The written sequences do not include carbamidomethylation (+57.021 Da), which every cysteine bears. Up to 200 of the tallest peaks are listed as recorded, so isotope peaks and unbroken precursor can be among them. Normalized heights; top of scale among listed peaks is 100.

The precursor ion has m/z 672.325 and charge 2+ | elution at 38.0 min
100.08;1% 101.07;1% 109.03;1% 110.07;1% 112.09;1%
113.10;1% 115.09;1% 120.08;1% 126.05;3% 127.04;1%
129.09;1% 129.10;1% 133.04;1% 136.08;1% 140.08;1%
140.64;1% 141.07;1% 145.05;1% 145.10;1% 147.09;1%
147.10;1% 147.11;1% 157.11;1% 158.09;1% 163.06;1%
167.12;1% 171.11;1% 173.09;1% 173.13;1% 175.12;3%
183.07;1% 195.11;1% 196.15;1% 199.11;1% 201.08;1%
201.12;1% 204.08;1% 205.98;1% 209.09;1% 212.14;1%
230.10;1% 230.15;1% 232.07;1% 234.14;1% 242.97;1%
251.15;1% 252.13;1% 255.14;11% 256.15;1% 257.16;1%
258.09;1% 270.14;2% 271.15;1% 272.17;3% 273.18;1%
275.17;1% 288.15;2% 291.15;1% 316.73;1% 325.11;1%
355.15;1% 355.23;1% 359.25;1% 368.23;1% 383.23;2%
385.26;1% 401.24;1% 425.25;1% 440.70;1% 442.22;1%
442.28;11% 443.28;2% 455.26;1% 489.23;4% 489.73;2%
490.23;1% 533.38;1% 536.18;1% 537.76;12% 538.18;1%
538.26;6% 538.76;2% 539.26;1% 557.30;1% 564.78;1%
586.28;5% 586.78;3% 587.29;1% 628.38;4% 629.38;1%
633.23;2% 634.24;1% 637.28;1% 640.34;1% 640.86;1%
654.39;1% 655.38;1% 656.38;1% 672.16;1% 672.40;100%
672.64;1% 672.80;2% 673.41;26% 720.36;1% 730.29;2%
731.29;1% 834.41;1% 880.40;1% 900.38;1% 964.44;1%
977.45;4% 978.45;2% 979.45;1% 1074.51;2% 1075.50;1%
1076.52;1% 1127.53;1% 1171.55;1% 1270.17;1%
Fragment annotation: y1+ at 175.12 | y4+ at 442.28 | y5+ at 557.30 | y6+ at 720.36 | y7+ at 880.40 | y7++ at 440.70 | y8+ at 977.45 | y8++ at 489.23 | y9+ at 1074.51 | y9++ at 537.76 | y10+ at 1171.55 | y10++ at 586.28 | b2+ at 173.09 | b3+ at 270.14 | y1-H2O+ at 157.11 | y1-NH3+ at 158.09 | y2-NH3+ at 257.16 | y4-NH3+ at 425.25 | b3-H2O+ at 252.13 | a2+ at 145.10 | internal PP-CO at 167.12 | internal AV at 171.11 | internal PP at 195.11 | internal TP at 199.11 | internal PC-CO at 230.10 | internal PC at 258.09 | internal PCYD at 536.18 | internal PPCYD at 633.23 | internal PPPCYD at 730.29 | immonium R-NH3 at 112.09 | immonium C(cam) at 133.04 | immonium Y at 136.08 | b3+ isotope at 271.15 | y4+ isotope at 443.28 | y8++ isotope at 489.73 | y8++ 2nd isotope at 490.23 | y9++ isotope at 538.26 | y9++ 2nd isotope at 538.76 | y9++ 3rd isotope at 539.26 | y10++ isotope at 586.78 | y10++ 2nd isotope at 587.29 | internal PPCYD isotope at 634.24 | internal PPPCYD isotope at 731.29 | y8+ isotope at 978.45 | y8+ 2nd isotope at 979.45
Matches: {"ATPPPCYDPAVR": 0.99}
Mods: only the fixed ones
Elemental formula: C59H90N16O18S
Calculated mass: 1342.6340 Da
Cleavages seen: 8 of 11
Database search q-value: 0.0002
Observed mass: 1342.635 Da
Order taken from the database: A1-T2, P9-V11

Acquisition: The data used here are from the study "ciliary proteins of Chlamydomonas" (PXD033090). Organism of origin: Chlamydomonas reinhardtii. Experimental condition: strain: 21gr (CC-1690, mt+); genotype: wild type; material: cilia. Peptides were generated by digestion with trypsin. For these measurements the instrument was Q Exactive HF and fragmentation was done by HCD.